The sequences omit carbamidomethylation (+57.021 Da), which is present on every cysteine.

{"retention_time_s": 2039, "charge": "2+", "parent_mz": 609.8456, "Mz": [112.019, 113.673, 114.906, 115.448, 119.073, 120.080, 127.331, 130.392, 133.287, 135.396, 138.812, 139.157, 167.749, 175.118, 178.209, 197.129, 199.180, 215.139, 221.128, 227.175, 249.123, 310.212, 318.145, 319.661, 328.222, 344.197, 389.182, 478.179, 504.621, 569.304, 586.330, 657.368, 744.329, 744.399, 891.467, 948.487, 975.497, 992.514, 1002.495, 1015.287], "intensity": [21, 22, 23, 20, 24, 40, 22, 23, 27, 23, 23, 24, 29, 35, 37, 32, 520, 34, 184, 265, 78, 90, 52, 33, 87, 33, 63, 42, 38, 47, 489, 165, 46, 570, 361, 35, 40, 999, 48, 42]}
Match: IITFSAPISNR (0.99)
Modifications: none; Elemental formula: C55H91N15O16; Theoretical neutral mass: 1217.6768 Da; From protein: Putative tail fiber protein gp53-like C-terminal domain-containing protein (Fjoh_2057, A5FI81); Position in protein: 209-219; Neutral mass: 1217.677 Da
Fragment matches:
* 175.118 = y(1) +R
* 586.330 = y(5)
* 657.368 = y(6) +A
* 744.399 = y(7) +S
* 891.467 = y(8) +F
* 992.514 = y(9) +T
* 227.175 = b(2) +II
* 328.222 = b(3) +T
* 569.304 = y(5)-NH3
* 310.212 = b(3)-H2O
* 199.180 = a(2)
* 197.129 = int IT-H2O
* 215.139 = int IT
* 221.128 = int TF-CO
* 249.123 = int TF
* 120.080 = Imm-F

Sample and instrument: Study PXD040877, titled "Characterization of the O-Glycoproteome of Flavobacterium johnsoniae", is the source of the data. The sample material stems from Flavobacterium johnsoniae UW101. Sample conditions: strain: UW101; extract: SDS-PAGE gel bands, trypsin digest. Protein cleavage by trypsin. Which instrument? Orbitrap Fusion Lumos.